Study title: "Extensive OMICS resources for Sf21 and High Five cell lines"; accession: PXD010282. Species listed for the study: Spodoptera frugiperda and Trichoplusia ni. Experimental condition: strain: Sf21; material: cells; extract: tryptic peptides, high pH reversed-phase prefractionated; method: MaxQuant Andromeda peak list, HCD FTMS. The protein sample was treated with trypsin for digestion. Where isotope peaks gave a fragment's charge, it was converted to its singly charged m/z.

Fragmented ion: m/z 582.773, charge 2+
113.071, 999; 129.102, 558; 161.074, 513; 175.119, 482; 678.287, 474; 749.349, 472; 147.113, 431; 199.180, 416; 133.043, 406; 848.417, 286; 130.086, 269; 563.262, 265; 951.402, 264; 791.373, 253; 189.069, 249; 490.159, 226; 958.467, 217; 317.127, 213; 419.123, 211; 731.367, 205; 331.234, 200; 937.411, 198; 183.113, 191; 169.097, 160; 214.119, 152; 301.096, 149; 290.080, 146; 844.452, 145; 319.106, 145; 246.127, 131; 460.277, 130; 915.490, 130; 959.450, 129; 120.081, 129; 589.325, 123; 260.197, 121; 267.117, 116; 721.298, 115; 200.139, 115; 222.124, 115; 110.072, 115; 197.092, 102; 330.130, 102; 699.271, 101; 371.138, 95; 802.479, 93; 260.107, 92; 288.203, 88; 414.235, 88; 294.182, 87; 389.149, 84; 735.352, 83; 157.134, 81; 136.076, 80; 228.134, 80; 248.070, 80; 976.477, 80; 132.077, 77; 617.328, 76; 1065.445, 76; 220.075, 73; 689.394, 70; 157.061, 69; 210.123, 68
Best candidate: GMQVC(cam)EEALK (confident, 99%)
PTMs: carbamidomethylation on C5 | Chemical formula: C47H81N13O17S2 | Calculated mass: 1163.5315 Da | Bonds covered: 8 of 9 | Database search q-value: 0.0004 | Precursor neutral mass: 1163.531 Da
Fragment ions:
y(1)+ 147.11
y(2)+ 260.20
y(3)+ 331.23
y(4)+ 460.28
y(5)+ 589.33
y(6)+ 749.35
y(7)+ 848.42
y(8)+ 976.48
b(2)+ 189.07
b(3)+ 317.13
y(1)-H2O+ 129.10
y(1)-NH3+ 130.09
y(8)-H2O+ 958.47
y(8)-NH3+ 959.45
a(2)+ 161.07
internal-EEA 330.13
internal-VC(cam)E-H2O 371.14
internal-VC(cam)E 389.15
internal-C(cam)EE 419.12
internal-C(cam)EEA 490.16
imm. C(cam) 133.04